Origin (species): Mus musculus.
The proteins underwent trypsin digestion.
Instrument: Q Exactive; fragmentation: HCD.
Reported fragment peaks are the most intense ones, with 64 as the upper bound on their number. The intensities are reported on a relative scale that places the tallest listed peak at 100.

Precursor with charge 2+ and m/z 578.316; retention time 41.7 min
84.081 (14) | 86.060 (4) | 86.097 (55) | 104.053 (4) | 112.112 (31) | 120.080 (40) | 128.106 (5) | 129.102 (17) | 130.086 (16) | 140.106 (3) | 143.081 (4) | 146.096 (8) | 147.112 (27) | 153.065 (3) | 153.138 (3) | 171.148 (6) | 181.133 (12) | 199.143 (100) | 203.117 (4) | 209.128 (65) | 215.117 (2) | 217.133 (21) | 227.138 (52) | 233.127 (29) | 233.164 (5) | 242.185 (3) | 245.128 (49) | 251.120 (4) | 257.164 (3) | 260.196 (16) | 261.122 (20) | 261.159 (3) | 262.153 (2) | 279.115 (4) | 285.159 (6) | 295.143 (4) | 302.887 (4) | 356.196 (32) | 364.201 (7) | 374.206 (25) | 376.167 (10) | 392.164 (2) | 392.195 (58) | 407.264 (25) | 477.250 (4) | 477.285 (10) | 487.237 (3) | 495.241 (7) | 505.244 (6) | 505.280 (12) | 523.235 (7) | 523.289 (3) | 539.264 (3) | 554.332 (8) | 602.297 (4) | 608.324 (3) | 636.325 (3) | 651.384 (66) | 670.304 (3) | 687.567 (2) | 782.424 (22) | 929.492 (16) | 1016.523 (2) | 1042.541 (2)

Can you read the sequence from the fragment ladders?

Precursor: m/z 578.316; charge: 2+; neutral mass: 1154.617 Da.

y series (read from the C-terminus; start 19.018, water plus a proton):
y1 147.112: +128.094 = K
y2 260.196: +113.084 = L/I
y3 407.264: +147.068 = F
y4 554.332: +147.068 = F
y5 651.384: +97.052 = P
y6 782.424: +131.040 = M
y7 929.492: +147.068 = F
y8 1016.523: +87.031 = S
Remainder from the last y ion to MH+: 139.10 = L/I with the terminal +26.02

The b ladder begins at 1.007 (a proton) and is read from the N-terminus:
b1 140.106: +139.099 = L/I with the terminal +26.02
b2 227.138: +87.032 = S
b3 374.206: +147.068 = F
b4 505.244: +131.038 = M
b5 602.297: +97.053 = P

The match is [+26.0157]-LSFMPFFLK (calculated mass 1154.620 Da). These steps cannot tell L from I.

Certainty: 0.90
Fragment ions: a2 = 199.14, y5 = 651.38, b2-H2O = 209.13, PFF internal = 392.20, Imm-L/I = 86.10, b2 = 227.14, PF internal = 245.13, Imm-F = 120.08, b3-H2O = 356.20, a1 = 112.11, y1 = 147.11, y3 = 407.26, b3 = 374.21, y6 = 782.42, PF-CO internal = 217.13, y1-H2O = 129.10, y2 = 260.20, y1-NH3 = 130.09, y7 = 929.49, Imm-K-NH3 = 84.08, PFFL internal = 505.28, FMP internal = 376.17, y4 = 554.33, FMPF internal = 523.24, b4 = 505.24, FL-CO internal = 233.16, FM internal = 279.12, FM-CO internal = 251.12, b5 = 602.30, Imm-M = 104.05, a4 = 477.25, FF internal = 295.14, y2-H2O = 242.19, b1 = 140.11, b4-H2O = 487.24, FL internal = 261.16, y8 = 1016.52